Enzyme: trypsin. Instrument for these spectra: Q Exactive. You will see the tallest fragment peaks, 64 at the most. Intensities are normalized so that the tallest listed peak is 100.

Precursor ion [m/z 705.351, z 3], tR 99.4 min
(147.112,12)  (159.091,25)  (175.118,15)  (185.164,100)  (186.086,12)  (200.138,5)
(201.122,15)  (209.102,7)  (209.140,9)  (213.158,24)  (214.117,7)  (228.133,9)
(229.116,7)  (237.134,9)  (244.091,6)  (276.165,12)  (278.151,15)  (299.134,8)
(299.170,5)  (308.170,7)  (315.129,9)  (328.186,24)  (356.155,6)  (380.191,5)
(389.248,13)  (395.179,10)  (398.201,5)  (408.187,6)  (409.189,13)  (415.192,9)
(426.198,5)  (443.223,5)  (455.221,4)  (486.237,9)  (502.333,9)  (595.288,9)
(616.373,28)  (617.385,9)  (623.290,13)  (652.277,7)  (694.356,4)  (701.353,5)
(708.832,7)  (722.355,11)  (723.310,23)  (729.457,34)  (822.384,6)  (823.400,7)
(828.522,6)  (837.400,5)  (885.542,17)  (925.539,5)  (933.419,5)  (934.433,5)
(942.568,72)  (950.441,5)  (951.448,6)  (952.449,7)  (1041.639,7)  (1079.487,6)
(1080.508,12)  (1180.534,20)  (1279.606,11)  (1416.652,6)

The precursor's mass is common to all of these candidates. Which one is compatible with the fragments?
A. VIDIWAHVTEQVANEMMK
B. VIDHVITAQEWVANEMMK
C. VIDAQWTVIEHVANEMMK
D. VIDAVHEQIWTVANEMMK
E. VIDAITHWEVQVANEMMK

A, i.e. VIDIWAHVTEQVANEMMK. Counting the matched b and y ions gives 16 for A, 9 for B, 10 for C, 9 for D and 10 for E.

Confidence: 99%
Peak labels:
mz,ion
147.112,y1
159.091,imm W
185.164,a2
213.158,b2
278.151,y2
299.170,internal-QVA
308.170,internal-AHV
315.129,internal-ANE
328.186,b3
395.179,internal-WAH
409.189,y3
486.237,internal-DIWA
652.277,y5
708.832,y12 2+
723.310,y6
822.384,y7
837.400,y14 2+
933.419,y8-NH3
950.441,y8
951.448,y16 2+
1079.487,y9
1180.534,y10
1279.606,y11
1416.652,y12
Further peaks fit a co-eluting peptide: GSGQLLYGPSNVGGVLNLITR [z=3] - y1 175.118, y2 276.165, y3 389.248, b5 443.223, y4 502.333, y5 616.373, y6 729.457, y9 942.568, y10 1041.639